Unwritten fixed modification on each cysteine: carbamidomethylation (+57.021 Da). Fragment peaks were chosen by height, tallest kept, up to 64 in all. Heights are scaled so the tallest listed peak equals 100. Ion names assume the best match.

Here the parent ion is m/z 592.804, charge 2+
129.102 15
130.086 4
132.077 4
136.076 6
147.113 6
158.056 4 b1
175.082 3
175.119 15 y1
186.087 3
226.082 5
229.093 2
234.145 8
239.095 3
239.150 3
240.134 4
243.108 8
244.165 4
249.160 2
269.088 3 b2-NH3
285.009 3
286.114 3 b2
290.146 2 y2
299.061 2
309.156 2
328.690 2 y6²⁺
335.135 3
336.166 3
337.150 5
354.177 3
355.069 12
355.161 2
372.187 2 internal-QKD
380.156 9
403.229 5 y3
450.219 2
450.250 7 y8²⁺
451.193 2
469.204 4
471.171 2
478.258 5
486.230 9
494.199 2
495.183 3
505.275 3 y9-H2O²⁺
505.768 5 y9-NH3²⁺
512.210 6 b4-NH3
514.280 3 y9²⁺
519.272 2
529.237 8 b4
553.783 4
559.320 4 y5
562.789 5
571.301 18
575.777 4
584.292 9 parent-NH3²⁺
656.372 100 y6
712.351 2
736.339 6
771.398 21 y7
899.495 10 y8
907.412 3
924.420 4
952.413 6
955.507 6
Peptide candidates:
1) [Carbamyl]-NQKDPGVLDR, 0.90
Modified residues: carbamylation on the N-terminus
Theoretical neutral mass: 1183.5945 Da
Share of listed intensity explained: 50%
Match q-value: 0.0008
Organism: Homo sapiens
Precursor neutral mass: 1183.593 Da
Stretches of unproven order: G6-V7

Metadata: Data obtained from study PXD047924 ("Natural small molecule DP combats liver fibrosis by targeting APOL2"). organism=Homo sapiens. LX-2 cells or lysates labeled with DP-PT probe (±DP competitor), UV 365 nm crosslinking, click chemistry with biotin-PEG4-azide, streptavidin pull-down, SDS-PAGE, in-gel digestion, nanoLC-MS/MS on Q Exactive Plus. The sample: strain: LX-2; material: hepatic stellate cells (live-cell labeling); comparison: 10 µM DP-PT probe versus no-probe control. Cleavage enzyme: trypsin. Ion dissociation was performed by HCD.